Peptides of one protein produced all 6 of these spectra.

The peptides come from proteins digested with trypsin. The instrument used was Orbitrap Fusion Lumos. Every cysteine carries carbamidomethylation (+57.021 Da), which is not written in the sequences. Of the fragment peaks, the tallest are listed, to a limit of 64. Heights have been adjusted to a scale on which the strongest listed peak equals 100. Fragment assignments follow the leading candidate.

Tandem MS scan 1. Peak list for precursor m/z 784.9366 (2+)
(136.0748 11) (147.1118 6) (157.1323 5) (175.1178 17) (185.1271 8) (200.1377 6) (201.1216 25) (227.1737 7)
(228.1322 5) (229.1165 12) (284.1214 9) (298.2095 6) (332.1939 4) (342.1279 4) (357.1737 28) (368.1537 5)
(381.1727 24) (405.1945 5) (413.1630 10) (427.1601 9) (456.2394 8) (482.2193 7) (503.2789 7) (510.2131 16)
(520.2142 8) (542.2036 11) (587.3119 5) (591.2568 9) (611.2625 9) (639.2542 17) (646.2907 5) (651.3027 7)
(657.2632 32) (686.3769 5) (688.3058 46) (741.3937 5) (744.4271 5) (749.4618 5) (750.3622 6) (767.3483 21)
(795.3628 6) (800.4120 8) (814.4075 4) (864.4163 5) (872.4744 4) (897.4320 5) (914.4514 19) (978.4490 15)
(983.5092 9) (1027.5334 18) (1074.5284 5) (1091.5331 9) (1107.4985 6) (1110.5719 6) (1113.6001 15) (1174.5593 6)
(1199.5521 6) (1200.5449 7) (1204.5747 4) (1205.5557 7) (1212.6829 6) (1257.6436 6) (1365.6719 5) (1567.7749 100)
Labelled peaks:
147.1118,y1
201.1216,a2
229.1165,b2
357.1737,b3
456.2394,b4
503.2789,y4
872.4744,y7
983.5092,y8-NH3
1212.6829,y10
Candidate: DIQVLQQQLEQVK (99%)

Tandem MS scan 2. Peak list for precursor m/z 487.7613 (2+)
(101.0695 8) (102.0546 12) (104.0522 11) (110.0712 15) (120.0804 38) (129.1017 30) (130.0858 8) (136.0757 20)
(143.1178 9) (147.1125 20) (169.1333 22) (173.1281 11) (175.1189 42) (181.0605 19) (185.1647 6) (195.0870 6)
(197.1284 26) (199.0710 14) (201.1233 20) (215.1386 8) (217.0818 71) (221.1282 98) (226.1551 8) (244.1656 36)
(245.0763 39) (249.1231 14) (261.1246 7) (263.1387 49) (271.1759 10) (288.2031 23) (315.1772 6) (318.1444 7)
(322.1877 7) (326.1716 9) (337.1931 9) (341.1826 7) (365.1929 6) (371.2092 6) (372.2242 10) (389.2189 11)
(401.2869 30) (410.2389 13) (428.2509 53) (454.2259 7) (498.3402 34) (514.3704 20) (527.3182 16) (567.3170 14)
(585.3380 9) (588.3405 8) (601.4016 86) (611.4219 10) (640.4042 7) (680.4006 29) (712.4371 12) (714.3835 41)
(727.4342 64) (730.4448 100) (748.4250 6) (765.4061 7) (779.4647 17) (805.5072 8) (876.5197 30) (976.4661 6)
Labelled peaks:
102.0546,imm. E
175.1189,y1
217.0818,a2
245.0763,b2
271.1759,y2-NH3
288.2031,y2
401.2869,y3
514.3704,y4
601.4016,y5
712.4371,y6-H2O
730.4448,y6
Candidate: DEESLLIR (99%)
Likely interfering peptide: VPVILGSYK/2 at m/z 488.30, with y1 147.1125, b2 197.1284, y4 454.2259, y5 567.3170, y6 680.4006, y7 779.4647, y8 876.5197

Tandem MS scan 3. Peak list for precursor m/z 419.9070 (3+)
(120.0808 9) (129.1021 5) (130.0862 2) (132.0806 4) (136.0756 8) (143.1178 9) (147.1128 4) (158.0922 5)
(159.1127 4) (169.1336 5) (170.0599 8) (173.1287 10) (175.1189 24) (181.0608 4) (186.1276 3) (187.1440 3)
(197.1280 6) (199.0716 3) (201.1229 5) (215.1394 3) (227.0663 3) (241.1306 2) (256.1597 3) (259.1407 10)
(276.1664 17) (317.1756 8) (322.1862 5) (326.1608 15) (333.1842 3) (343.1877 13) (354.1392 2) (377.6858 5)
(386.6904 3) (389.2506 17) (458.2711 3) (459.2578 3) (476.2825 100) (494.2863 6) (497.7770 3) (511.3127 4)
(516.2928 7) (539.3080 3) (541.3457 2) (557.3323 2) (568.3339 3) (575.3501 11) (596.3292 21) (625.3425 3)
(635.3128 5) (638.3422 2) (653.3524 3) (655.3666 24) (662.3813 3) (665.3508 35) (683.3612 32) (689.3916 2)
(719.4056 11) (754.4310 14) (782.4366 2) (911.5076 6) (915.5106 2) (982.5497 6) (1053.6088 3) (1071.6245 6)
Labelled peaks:
158.0922,y1-NH3
169.1336,int PV-CO
173.1287,int SL-CO
175.1189,y1
187.1440,int LT-CO
197.1280,int PV
201.1229,int SL
215.1394,int LT
259.1407,y2-NH3
276.1664,y2
326.1608,b2-NH3
343.1877,b2
389.2506,y3
458.2711,y9 2+
459.2578,y4-NH3
476.2825,y4
511.3127,a4
539.3080,b4
568.3339,a5
575.3501,y5
596.3292,b5
655.3666,a6
662.3813,y6
665.3508,b6-H2O
683.3612,b6
719.4056,y7
754.4310,a7
782.4366,b7
982.5497,b9
1053.6088,y10-H2O
1071.6245,y10
Candidate: WRPVGSVSLTR (99%)

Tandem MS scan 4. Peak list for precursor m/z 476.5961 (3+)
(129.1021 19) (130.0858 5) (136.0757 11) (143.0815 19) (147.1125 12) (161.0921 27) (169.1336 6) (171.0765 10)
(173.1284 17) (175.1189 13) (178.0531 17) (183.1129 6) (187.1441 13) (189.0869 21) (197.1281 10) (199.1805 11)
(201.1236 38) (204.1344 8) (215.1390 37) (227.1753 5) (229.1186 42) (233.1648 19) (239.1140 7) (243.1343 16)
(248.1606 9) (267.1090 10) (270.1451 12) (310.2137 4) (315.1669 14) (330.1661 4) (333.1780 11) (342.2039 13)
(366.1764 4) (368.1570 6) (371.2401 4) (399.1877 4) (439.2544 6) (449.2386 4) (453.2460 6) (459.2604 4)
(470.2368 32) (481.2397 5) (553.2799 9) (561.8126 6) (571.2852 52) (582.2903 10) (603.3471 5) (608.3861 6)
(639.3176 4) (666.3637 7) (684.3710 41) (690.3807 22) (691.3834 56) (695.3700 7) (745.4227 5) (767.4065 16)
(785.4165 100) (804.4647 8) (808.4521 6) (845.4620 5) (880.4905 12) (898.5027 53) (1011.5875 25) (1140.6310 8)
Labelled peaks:
129.1021,y1-H2O
130.0858,y1-NH3
147.1125,y1
161.0921,a2
171.0765,b2-H2O
173.1284,int TV-CO
183.1129,int TV-H2O
187.1441,int LT-CO
189.0869,b2
197.1281,int LT-H2O
199.1805,int LL-CO
201.1236,int TV
204.1344,y2
215.1390,int LT
227.1753,int LL
229.1186,int VE
239.1140,int TH
243.1343,int EL
267.1090,int HE
270.1451,b3-H2O
315.1669,y3-H2O
330.1661,int TVE
333.1780,y3
342.2039,int VEL
368.1570,int THE
399.1877,b4-H2O
453.2460,int TLTH
470.2368,y4
481.2397,int LTHE
553.2799,y5-H2O
561.8126,y10-H2O 2+
571.2852,y5
666.3637,y6-H2O
684.3710,y6
767.4065,y7-H2O
785.4165,y7
880.4905,y8-H2O
898.5027,y8
1011.5875,y9
1140.6310,y10
Candidate: STVELLTLTHEGK (99%)

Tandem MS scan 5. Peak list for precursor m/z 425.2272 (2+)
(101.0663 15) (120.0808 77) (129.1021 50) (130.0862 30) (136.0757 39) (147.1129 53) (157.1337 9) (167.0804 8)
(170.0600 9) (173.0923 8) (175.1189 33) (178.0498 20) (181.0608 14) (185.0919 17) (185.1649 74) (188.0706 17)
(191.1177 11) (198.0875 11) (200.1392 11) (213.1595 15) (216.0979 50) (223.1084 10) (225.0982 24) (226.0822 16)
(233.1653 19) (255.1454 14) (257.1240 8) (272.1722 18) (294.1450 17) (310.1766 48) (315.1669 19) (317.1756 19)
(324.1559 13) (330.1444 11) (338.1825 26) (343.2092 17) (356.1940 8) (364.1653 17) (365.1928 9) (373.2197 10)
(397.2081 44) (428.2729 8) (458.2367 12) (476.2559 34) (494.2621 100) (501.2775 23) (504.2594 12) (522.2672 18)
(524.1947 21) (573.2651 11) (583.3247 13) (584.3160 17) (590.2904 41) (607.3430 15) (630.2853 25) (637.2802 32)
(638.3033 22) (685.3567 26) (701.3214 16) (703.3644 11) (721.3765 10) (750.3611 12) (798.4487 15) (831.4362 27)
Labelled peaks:
129.1021,y1-H2O
130.0862,y1-NH3
136.0757,imm. Y
147.1129,y1
225.0982,b2-H2O
226.0822,b2-NH3
310.1766,y2
338.1825,b3-H2O
356.1940,b3
397.2081,y3
476.2559,y4-H2O
494.2621,y4
522.2672,b5-H2O
607.3430,y5
Candidate: QNLPSYK (99%)

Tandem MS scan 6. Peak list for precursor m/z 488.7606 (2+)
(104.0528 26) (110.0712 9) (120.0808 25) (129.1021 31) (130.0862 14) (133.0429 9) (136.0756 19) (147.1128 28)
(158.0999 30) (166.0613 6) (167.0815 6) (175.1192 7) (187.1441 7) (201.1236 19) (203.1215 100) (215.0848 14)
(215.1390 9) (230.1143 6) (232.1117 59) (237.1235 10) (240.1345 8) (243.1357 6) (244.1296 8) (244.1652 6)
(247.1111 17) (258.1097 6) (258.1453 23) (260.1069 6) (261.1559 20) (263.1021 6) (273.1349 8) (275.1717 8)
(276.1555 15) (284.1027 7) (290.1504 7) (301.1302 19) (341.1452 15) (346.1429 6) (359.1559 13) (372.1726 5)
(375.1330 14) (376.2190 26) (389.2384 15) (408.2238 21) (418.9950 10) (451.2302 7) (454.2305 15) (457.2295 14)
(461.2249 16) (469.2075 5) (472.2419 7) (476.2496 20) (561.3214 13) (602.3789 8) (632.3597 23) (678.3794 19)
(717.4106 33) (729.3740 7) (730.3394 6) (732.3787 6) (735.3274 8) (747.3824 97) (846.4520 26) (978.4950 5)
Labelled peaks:
129.1021,y1-H2O
130.0862,y1-NH3
133.0429,a1
147.1128,y1
232.1117,a2
258.1453,y2-NH3
260.1069,b2
275.1717,y2
375.1330,b3
376.2190,y3
717.4106,y6
Candidate: CVDLITQK (99%)

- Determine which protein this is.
  Dynein regulatory complex protein 1 (g.11809, A0A1B6H2U9, Cuerna arida).

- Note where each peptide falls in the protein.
  STVELLTLTHEGK (76-88), CVDLITQK (161-168), DIQVLQQQLEQVK (291-303), DEESLLIR (324-331), WRPVGSVSLTR (429-439), QNLPSYK (440-446).

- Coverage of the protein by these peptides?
  In residues: 60 of 866, or 7%.